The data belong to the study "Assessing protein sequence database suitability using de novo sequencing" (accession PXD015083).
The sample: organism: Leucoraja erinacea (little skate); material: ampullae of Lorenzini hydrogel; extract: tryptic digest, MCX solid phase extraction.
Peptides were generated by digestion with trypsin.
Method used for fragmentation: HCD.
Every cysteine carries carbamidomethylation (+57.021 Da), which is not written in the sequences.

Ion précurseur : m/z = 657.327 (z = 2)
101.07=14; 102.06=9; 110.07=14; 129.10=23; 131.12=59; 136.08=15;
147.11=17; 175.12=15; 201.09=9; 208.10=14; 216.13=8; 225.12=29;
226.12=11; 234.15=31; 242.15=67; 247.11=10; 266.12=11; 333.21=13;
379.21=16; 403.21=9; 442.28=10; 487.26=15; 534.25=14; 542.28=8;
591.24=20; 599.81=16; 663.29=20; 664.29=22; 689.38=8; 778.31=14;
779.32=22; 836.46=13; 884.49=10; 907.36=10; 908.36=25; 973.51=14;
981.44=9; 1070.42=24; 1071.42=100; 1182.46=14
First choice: DPQHFEAGVVSK
Confidence: secure, 99%
Modifications: none
Monoisotopic mass: 1312.6412 Da
Share of listed intensity explained: 27%
Cleavages seen: 7 of 11
Source protein: Transcobalamin 1 (TCN1, A0A0B4UD87)
Residues whose order the peaks leave open: P2-Q3, E6-V9
Labelled peaks: 101.07 (imm(Q)), 102.06 (imm(E)), 110.07 (imm(H)), 129.10 (y1-H2O), 147.11 (y1), 216.13 (y2-H2O), 234.15 (y2), 333.21 (y3), 487.26 (y9++), 542.28 (y10-H2O++), 599.81 (y11++), 689.38 (y7), 836.46 (y8), 973.51 (y9), 981.44 (b9)